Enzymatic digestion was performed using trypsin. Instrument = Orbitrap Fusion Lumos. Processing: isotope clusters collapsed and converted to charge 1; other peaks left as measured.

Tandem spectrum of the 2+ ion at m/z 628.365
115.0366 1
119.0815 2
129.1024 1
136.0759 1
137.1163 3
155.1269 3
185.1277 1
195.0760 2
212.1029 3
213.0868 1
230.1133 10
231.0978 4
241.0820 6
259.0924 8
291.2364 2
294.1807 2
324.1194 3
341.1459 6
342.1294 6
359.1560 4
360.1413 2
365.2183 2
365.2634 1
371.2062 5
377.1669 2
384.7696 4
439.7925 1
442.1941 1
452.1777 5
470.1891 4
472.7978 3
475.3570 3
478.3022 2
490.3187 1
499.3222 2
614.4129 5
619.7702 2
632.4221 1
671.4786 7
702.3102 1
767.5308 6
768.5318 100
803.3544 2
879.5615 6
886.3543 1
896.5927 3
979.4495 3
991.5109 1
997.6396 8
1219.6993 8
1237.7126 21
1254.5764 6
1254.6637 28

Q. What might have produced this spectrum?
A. EETQPPVALK(+8.01)K(+8.01), 99%

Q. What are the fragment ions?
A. 768.5318: y7, 230.1133: internal TQ, 997.6396: y9, 259.0924: b2, 671.4786: y6, 342.1294: b3-H2O, 879.5615: y8-NH3, 341.1459: internal ETQ-H2O, 241.0820: b2-H2O, 614.4129: internal PPVALK(+8.01), 470.1891: b4-H2O, 359.1560: internal ETQ, 231.0978: a2, 384.7696: y7++, 137.1163: y1-H2O, 896.5927: y8, 475.3570: y4, 212.1029: internal TQ-H2O, 155.1269: y1, 499.3222: y9++, 291.2364: y2, 365.2183: internal PPVA, 360.1413: b3, 478.3022: internal PPVAL, 294.1807: internal PPV, 490.3187: y9-H2O++, 185.1277: internal AL

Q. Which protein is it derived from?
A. SERPINE1 mRNA-binding protein 1 (SERBP1, Q8NC51), residues 93 to 103.

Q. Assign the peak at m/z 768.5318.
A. Assignment for m/z 768.5318: y7, i.e. the last 7 residues (PPVALKK), charge 1+.